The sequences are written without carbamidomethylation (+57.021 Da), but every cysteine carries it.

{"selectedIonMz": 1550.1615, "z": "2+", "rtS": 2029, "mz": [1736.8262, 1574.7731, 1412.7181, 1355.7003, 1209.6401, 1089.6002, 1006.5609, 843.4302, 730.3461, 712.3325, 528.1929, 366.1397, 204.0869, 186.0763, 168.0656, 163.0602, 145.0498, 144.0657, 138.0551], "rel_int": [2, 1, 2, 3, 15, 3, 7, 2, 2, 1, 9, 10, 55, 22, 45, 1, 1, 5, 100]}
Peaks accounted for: no ion series assigned
Leading candidate: not identified

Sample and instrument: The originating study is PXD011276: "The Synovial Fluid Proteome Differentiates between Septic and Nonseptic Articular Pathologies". Derived from Equus caballus. Sample conditions: material: synovial fluid; health: healthy; collection: post mortem, abattoir; extract: ProteoMiner low-abundance protein enrichment, on-bead tryptic digest. The digesting enzyme was trypsin. Tandem mass spectra were obtained on Q Exactive.